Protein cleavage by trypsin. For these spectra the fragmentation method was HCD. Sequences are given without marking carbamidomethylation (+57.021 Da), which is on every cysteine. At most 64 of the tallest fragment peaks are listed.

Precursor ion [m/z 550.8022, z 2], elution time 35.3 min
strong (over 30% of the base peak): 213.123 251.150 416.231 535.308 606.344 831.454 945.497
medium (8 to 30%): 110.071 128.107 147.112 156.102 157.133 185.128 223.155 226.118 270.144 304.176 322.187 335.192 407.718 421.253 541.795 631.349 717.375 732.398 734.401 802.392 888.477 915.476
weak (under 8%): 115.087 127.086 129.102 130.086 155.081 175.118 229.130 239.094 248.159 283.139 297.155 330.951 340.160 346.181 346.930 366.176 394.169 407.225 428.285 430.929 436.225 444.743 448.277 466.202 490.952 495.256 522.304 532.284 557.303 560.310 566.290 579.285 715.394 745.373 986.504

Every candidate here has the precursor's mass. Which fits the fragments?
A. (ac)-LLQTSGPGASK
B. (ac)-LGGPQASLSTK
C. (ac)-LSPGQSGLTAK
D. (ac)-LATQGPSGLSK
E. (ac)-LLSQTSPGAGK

Select B ((ac)-LGGPQASLSTK). Matches (b and y ions) = 3 for A, 17 for B, 3 for C, 3 for D and 4 for E.

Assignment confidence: confident, 99%
Fragment matches: 416.23 [y8++] | 606.34 [y6+] | 831.45 [y8+] | 945.50 [y10+] | 213.12 [b2+] | 535.31 [y5+] | 226.12 [internal PQ] | 128.11 [a1+] | 407.72 [y8-NH3++] | 156.10 [b1+] | 734.40 [y7+] | 335.19 [y3+] | 185.13 [a2+] | 717.38 [y7-NH3+] | 541.80 [precursor-H2O++] | 270.14 [b3+] | 147.11 [y1+] | 888.48 [y9+] | 444.74 [y9++] | 448.28 [y4+] | 248.16 [y2+] | 129.10 [y1-H2O+] | 130.09 [y1-NH3+] | 127.09 [internal GP-CO] | 155.08 [internal GP] | 340.16 [internal GGPQ] | 566.29 [b6+] | 297.16 [internal PQA] | 283.14 [internal GPQ] | 407.23 [y8-H2O++] | 436.23 [y9-NH3++] | 495.26 [b5+]